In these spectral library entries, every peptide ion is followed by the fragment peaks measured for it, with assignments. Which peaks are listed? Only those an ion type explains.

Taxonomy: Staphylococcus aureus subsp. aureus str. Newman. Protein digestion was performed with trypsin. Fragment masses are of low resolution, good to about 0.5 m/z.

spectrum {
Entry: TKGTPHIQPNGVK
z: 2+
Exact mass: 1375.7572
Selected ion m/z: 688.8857
Product m/z	INTENSITY	ion
230.13	3	b_2+
287.17	2	b_3+
370.21	6	b_4-H2O+
388.26	12	b_4+
446.92	3	y_8++
495.47	16	y_9++
497.43	3	y_5-NH3+
514.35	34	y_5+
515.37	7	y_5+ iso1
565.60	40	y_11-H2O++
574.51	15	y_11++
616.09	20	b_12++
625.41	17	y_6-NH3+
642.39	15	y_6+
680.17	100	parent-H2O++
717.49	10	b_7-H2O+
735.47	18	b_7+
736.53	6	b_7+ iso1
755.55	11	y_7+
756.56	5	y_7+ iso1
845.53	7	b_8-H2O+
863.58	23	b_8+
864.55	9	b_8+ iso1
892.62	9	y_8+
893.62	5	y_8+ iso1
971.69	3	y_9-H2O+
989.64	81	y_9+
990.66	43	y_9+ iso1
1074.63	3	b_10+
1090.74	4	y_10+
1091.78	2	y_10+ iso1
1129.70	3	y_11-H2O+
1130.76	4	y_11-NH3+
1147.74	21	y_11+
1148.72	12	y_11+ iso1
1230.79	7	b_12+
1231.85	6	b_12+ iso1
}
Conf.: confident

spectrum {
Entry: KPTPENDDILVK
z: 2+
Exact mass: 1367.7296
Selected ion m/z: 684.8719
Product m/z	INTENSITY	ion
209.16	5	b_2-NH3+
226.21	9	b_2+
246.19	4	y_2+
309.27	4	b_3-H2O+
327.20	4	b_3+
359.26	5	y_3+
472.39	29	y_4+
521.74	27	y_9++
553.34	8	b_5+
562.42	10	b_10++
572.25	14	y_10++
587.38	14	y_5+
611.99	9	b_11++ or y_11-H2O++
620.94	28	y_11++
667.49	26	b_6+
668.56	10	b_6+ iso1
676.03	100	parent-H2O++
782.46	15	b_7+
816.63	10	y_7+
880.52	6	b_8-NH3+
897.42	43	b_8+
898.41	11	b_8+ iso1
945.66	4	y_8+
1010.57	23	b_9+
1011.54	6	b_9+ iso1
1042.63	71	y_9+
1043.75	21	y_9+ iso1
1106.70	8	b_10-NH3+
1123.64	42	b_10+
1124.68	13	b_10+ iso1
1143.69	28	y_10+
1144.70	6	y_10+ iso1
1222.67	30	b_11+
1240.76	19	y_11+
1241.78	6	y_11+ iso1
}
Conf.: confident

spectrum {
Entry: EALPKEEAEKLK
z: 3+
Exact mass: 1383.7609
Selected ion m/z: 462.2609
Product m/z	INTENSITY	ion
350.28	7	y_6-H2O++
359.27	5	y_6++
388.45	2	y_3+
487.93	11	y_8++
517.46	4	y_4+
527.45	13	y_9-H2O++
536.45	100	y_9++
588.60	5	y_5+
593.04	9	y_10++
611.03	4	b_11-H2O++
650.57	4	b_6-H2O+
846.51	1	y_7+
}
Conf.: confident